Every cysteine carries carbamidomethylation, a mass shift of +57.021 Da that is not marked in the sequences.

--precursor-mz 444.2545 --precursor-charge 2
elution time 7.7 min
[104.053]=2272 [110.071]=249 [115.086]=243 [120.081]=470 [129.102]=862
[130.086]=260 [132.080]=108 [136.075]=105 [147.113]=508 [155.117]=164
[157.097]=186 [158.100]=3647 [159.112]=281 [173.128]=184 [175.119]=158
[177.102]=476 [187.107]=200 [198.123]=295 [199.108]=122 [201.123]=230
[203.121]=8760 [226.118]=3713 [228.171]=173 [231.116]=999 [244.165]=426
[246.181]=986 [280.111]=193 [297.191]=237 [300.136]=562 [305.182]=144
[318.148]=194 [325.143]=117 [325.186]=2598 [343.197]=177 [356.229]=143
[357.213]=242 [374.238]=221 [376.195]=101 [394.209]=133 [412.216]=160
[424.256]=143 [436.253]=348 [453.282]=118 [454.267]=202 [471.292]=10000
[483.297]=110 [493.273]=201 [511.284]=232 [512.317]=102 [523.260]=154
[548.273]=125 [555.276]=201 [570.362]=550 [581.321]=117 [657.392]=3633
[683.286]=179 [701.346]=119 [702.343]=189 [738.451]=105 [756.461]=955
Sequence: MVSVPQVK
Confidence: secure, 99%
Competing matches: nothing close
Modified residues: none | Monoisotopic mass: 886.4946 Da | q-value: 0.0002
Fragment annotation: 147.113 -> y1, 246.181 -> y2, 374.238 -> y3, 471.292 -> y4, 570.362 -> y5, 657.392 -> y6, 756.461 -> y7, 231.116 -> b2, 318.148 -> b3, 129.102 -> y1-H2O, 130.086 -> y1-NH3, 228.171 -> y2-H2O, 356.229 -> y3-H2O, 357.213 -> y3-NH3, 453.282 -> y4-H2O, 454.267 -> y4-NH3, 738.451 -> y7-H2O, 300.136 -> b3-H2O, 203.121 -> a2, 159.112 -> int VS-CO, 187.107 -> int VS, 198.123 -> int PQ-CO, 226.118 -> int PQ, 325.186 -> int VPQ, 412.216 -> int SVPQ, 424.256 -> int VPQV, 104.053 -> imm. M

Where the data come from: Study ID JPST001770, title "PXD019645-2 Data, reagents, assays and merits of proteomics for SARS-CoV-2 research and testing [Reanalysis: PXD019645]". Protease: trypsin. Instrument of acquisition: Orbitrap Fusion Lumos.